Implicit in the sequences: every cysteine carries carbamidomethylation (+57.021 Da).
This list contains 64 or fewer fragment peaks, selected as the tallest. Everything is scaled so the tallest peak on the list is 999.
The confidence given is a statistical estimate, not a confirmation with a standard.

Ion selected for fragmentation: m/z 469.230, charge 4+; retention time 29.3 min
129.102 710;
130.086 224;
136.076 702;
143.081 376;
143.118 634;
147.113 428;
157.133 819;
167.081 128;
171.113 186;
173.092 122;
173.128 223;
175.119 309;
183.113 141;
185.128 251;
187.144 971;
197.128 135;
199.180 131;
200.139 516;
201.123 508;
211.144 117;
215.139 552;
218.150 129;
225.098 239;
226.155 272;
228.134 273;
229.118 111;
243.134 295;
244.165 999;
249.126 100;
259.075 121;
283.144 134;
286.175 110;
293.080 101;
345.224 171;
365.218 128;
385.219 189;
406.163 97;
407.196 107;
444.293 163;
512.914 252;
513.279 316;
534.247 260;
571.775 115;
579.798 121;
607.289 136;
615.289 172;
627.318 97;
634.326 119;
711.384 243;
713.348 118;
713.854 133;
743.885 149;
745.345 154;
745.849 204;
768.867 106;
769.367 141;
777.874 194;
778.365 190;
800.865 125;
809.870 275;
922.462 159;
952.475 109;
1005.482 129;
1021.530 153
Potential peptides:
#1 AAIEM[+15.9949]LSHSFHNLM[+31.9898]PK | 90%
Elemental formula: C81H128N22O25S2
Theoretical neutral mass: 1872.8862 Da
Bonds covered: 10 of 15
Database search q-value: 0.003
Protein: Glucose-6-phosphate isomerase (pgi, A3DBX9)
Residues: 90-105
Taxon: Acetivibrio thermocellus
Observed mass: 1872.891 Da
Explained peaks: y1-18 129.102, y1-17 130.086, b2 143.081, y1 147.113, y2-18 226.155, y2 244.165, y3 407.196, y9(2+) 571.775, y10(2+) 615.289, b6-18 627.318, y5 634.326, y12-64(2+) 713.348, y12-64(2+) 13C 713.854, y12(2+) 745.345, y12(2+) 13C 745.849, y13-64(2+) 777.874, y13-18(2+) 800.865, y13(2+) 809.870, y8 1005.482

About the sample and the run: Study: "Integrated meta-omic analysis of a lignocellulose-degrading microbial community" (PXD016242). Conditions of this sample: organism: SEM1b microbial consortium (Ruminiclostridium thermocellum, Coprothermobacter proteolyticus, Methanothermobacter thermautotrophicus and others); material: cells from culture; medium: spruce cellulose medium; time: 23 h. Proteolytic enzyme: trypsin. Spectra were acquired by HCD fragmentation; the instrument was Q Exactive.